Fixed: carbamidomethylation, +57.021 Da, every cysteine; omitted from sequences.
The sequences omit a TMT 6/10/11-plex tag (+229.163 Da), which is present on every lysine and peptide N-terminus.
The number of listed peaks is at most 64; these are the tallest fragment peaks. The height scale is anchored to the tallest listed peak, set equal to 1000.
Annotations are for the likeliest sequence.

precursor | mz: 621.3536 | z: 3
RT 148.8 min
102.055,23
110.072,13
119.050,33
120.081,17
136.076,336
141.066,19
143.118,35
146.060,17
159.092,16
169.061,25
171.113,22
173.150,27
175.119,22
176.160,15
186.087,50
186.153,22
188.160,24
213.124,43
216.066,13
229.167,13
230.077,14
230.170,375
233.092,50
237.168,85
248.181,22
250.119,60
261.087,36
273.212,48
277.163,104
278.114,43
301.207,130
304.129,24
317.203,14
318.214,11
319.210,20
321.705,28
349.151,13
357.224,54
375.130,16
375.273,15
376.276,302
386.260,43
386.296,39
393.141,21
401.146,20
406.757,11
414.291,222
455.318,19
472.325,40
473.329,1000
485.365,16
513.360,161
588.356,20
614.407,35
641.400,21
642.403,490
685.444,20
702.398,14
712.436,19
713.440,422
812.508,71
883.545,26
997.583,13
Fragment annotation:
102.055  immonium E
136.076  immonium Y
143.118  internal AV-CO
171.113  internal AV
186.087  internal AN
230.077  internal ND
230.170  cleaved tag
237.168  y2²⁺
250.119  internal NY-CO
273.212  a1
278.114  internal NY
301.207  b1
349.151  internal ANY
376.276  y1
386.296  a2
393.141  internal YND
414.291  b2
455.318  y2-H2O
473.329  y2
485.365  a3
513.360  b3
588.356  y3
614.407  a4
642.403  b4
685.444  a5
702.398  y4
713.440  b5
812.508  b6
883.545  b7
997.583  b8
Best hit: AIVEAVANYNDPK
Conf.: 99%
Modifications: only the fixed ones; Chemical formula: C78[13C]8H138N18[15N]2O25; Backbone bonds with an ion: 12 of 12; Protein: pyridoxal 5'-phosphate synthase (glutamine hydrolyzing) (EMIHUDRAFT_426056, R1BXE3); Location: 251-263; Taxon: Emiliania huxleyi; Residues the ladder does not order: none

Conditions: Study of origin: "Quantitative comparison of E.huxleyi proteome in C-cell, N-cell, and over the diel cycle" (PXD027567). The sample was prepared from Emiliania huxleyi. Digested with trypsin. Tandem mass spectra were obtained on Q Exactive HF by means of HCD fragmentation.